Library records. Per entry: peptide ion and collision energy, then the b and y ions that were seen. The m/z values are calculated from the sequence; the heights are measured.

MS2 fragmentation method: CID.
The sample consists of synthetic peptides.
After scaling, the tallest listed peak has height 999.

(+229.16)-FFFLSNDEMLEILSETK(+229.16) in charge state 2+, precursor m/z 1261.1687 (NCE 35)
376.276	140	y1
377.239	160	b1
477.323	370	y2
524.307	460	b2
606.366	170	y3
671.375	679	b3
693.398	559	y4
784.460	599	b4
806.482	559	y5
869.443	20	y13^2+
871.492	300	b5
919.566	559	y6
925.985	150	y14^2+
985.534	200	b6
999.519	10	y15^2+
1048.609	460	y7
1073.053	110	y16^2+
1100.561	999	b7
1161.693	440	y8
1229.604	589	b8
1292.733	310	y9
1360.645	410	b9
1421.776	839	y10
1473.729	460	b10
1536.803	260	y11
1602.771	699	b11
1650.846	350	y12
1715.855	500	b12
1737.878	869	y13
1828.939	310	b13
1850.962	290	y14
1915.971	70	b14
1998.030	140	y15

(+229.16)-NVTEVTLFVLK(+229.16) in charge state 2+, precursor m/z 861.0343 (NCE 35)
344.213	330	b1
376.276	999	y1
443.282	360	b2
475.318	90	y6^2+
489.360	629	y2
524.852	30	y7^2+
544.329	230	b3
588.428	410	y3
589.373	90	y8^2+
639.897	30	y9^2+
673.372	769	b4
689.431	20	y10^2+
735.497	679	y4
772.440	619	b5
848.581	170	y5
873.488	260	b6
949.628	659	y6
986.572	380	b7
1048.697	420	y7
1133.640	360	b8
1177.739	170	y8
1232.709	410	b9
1278.787	400	y9
1345.793	350	b10
1377.855	220	y10

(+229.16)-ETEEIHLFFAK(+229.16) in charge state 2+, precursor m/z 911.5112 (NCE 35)
359.213	110	b1
376.276	519	y1
447.313	300	y2
460.260	90	b2
484.748	120	b6^2+
496.300	20	y6^2+
541.290	50	b7^2+
589.303	260	b3
594.381	480	y3
614.824	40	b8^2+
617.363	20	y8^2+
681.885	20	y9^2+
688.358	30	b9^2+
718.346	949	b4
723.877	60	b10^2+
732.408	110	y10^2+
741.450	999	y4
831.430	809	b5
854.534	589	y5
968.489	689	b6
991.593	879	y6
1081.573	529	b7
1104.677	330	y7
1228.641	360	b8
1233.719	240	y8
1362.762	70	y9
1375.710	170	b9
1446.747	260	b10
1463.810	160	y10

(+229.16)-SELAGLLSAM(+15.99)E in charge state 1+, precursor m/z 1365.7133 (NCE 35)
446.245	100	b2
559.329	160	b3
630.366	260	b4
687.387	350	b5
800.472	759	b6
807.392	10	y8
913.556	999	b7
920.476	20	y9
1000.588	480	b8
1071.625	320	b9
1218.660	330	b10

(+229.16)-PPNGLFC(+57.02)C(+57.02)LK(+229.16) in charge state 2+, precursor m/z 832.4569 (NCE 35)
327.223	10	b1
376.276	999	y1
489.360	250	y2
535.290	20	y6^2+
538.319	110	b3
595.340	150	b4
620.823	30	y8^2+
649.390	150	y3
669.349	50	y9^2+
708.424	390	b5
809.421	450	y4
855.493	220	b6
956.490	460	y5
1015.523	120	b7
1069.574	150	y6
1126.595	300	y7
1175.554	220	b8
1240.638	110	y8
1288.638	250	b9
1337.691	639	y9

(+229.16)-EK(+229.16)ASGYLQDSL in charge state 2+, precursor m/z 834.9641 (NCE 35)
359.213	10	b1
466.284	20	b5^2+
547.816	110	b6^2+
604.358	90	b7^2+
668.387	150	b8^2+
716.471	30	b2
725.901	999	b9^2+
769.417	140	b10^2+
787.508	20	b3
874.540	20	b4
931.561	20	b5
1094.625	60	b6
1207.709	60	b7
1310.715	20	y10
1335.767	10	b8

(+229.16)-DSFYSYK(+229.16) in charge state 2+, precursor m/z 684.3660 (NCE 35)
345.197	310	b1
376.276	659	y1
432.229	200	b2
468.755	20	y5^2+
512.271	50	y6^2+
539.339	230	y2
579.298	280	b3
626.371	999	y3
742.361	260	b4
789.434	460	y4
829.393	190	b5
936.503	250	y5
992.456	200	b6
1023.535	470	y6

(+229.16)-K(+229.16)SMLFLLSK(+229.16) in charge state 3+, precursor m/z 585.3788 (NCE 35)
337.734	70	b2^2+
376.276	420	y1
403.254	360	b3^2+
418.776	110	y5^2+
459.796	789	b4^2+
463.308	699	y2
475.318	50	y6^2+
533.330	999	b5^2+
540.838	130	y7^2+
589.872	430	b6^2+
646.414	629	b7^2+
674.460	60	b2
689.476	480	y4
805.501	30	b3
836.544	210	y5
918.585	40	b4
949.628	70	y6
1065.653	30	b5
1167.701	20	y8
1178.737	20	b6
1291.821	20	b7

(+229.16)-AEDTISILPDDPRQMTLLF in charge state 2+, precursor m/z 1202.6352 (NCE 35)
545.277	50	b3
646.325	20	b4
759.409	50	b5
846.441	40	b6
959.525	80	b7
988.014	10	y17^2+
1005.555	999	y8
1007.012	400	b16^2+
1063.554	20	b17^2+
1072.609	200	b8
1120.582	70	y9
1284.688	50	b10
1332.662	60	y11
1399.715	480	b11
1445.746	20	y12
1645.862	20	y14
1859.994	20	y16

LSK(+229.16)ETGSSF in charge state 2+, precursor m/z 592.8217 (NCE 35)
201.123	35	b2
253.118	290	y2
340.150	139	y3
344.216	23	b4^2+
394.739	35	b5^2+
397.172	70	y4
423.250	58	b6^2+
466.766	256	b7^2+
492.764	732	y7^2+
498.219	314	y5
510.282	999	b8^2+
536.280	163	y8^2+
558.381	314	b3
627.262	105	y6
687.424	488	b4
788.472	476	b5
845.493	325	b6
932.525	395	b7
984.520	70	y7
1019.557	35	b8

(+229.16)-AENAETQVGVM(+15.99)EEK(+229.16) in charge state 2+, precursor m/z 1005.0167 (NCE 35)
376.276	20	y1
430.250	10	b2
505.318	20	y2
544.293	20	b3
615.330	10	b4
634.361	10	y3
744.373	40	b5
781.396	20	y4
845.420	30	b6
937.486	40	y6
973.479	999	b7
1036.555	10	y7
1072.547	60	b8
1129.569	10	b9
1228.637	30	b10
1265.661	20	y9

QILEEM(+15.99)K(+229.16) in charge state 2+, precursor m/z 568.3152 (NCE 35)
242.150	164	b2
355.234	145	b3
376.276	818	y1
391.202	272	y4^2+
447.744	999	y5^2+
484.277	145	b4
504.286	145	y6^2+
523.311	890	y2
613.319	145	b5
652.354	981	y3
760.355	54	b6
781.396	563	y4
894.480	654	y5

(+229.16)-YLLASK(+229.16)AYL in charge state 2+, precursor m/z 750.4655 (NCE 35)
366.202	10	y3
393.234	300	b1
506.318	350	b2
554.352	110	y8^2+
567.868	390	b6^2+
603.387	859	b7^2+
619.402	350	b3
684.918	999	b8^2+
690.439	220	b4
723.460	90	y4
777.471	70	b5
810.492	250	y5
881.529	410	y6
994.613	350	y7
1107.698	270	y8